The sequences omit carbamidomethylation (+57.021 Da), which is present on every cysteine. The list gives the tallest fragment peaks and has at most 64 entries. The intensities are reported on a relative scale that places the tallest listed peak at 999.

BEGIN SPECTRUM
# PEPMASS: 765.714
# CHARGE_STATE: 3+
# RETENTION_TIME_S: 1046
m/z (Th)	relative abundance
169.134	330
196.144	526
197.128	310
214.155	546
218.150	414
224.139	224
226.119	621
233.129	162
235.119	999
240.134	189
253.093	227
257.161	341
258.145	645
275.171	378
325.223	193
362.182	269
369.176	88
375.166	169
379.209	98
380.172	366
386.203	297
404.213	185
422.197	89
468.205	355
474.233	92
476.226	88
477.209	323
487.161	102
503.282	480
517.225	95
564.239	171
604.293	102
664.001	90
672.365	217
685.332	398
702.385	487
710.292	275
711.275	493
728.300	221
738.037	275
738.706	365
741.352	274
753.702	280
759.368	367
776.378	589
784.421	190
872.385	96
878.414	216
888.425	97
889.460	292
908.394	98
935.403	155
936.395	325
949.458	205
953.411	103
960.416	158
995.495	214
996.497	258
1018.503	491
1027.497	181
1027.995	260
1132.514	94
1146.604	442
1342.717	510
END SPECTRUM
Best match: QIHDSM[Oxidation]PQPVKELGTDVEQK, probability 99%
Mods: oxidation on M6 | Chemical formula: C97H159N27O35S | Calculated mass: 2294.1213 Da | Share of listed intensity explained: 64% | Cleavages seen: 11 of 19 | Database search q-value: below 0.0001 | Protein match: Ubiquinone biosynthesis accessory factor UbiK (ubiK, B6EP34) | Taxon: Aliivibrio salmonicida | Precursor neutral mass: 2294.120 Da | Stretches of unproven order: Q1-I2, D4-M6, P7-Q8, P9-V10, G14-D16, Q19-K20
Fragment annotation: 275.171 -> y2, 404.213 -> y3, 503.282 -> y4, 776.378 -> y7, 889.460 -> y8, 1018.503 -> y9, 1146.604 -> y10, 1342.717 -> y12, 784.421 -> y14²⁺, 1027.497 -> y18²⁺, 685.332 -> y18³⁺, 379.209 -> b3, 728.300 -> b6, 953.411 -> b8, 477.209 -> b8²⁺, 257.161 -> y2-H2O, 258.145 -> y2-NH3, 386.203 -> y3-H2O, 995.495 -> y18-CH4SO²⁺, 224.139 -> b2-H2O, 362.182 -> b3-NH3, 476.226 -> b4-H2O, 564.239 -> b5-NH3, 710.292 -> b6-H2O, 711.275 -> b6-NH3, 935.403 -> b8-H2O, 936.395 -> b8-NH3, 468.205 -> b8-H2O²⁺, 517.225 -> b9-NH3²⁺, 1132.514 -> b10-NH3, 888.425 -> b16-NH3²⁺, 214.155 -> a2, 169.134 -> internal-PV-CO, 197.128 -> internal-PV, 226.119 -> internal-PQ, 253.093 -> internal-HD, 325.223 -> internal-PVK, 487.161 -> internal-HDSM[Oxidation], 1027.995 -> y18²⁺ M+1

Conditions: The sample derives from Aliivibrio salmonicida LFI1238. Recorded for this sample: strain: LFI1238; medium: minimal medium with 1% beta-chitin as sole carbon source; time: mid-exponential phase. Protein digestion was performed with trypsin. Acquisition details: instrument Q Exactive, fragmentation HCD.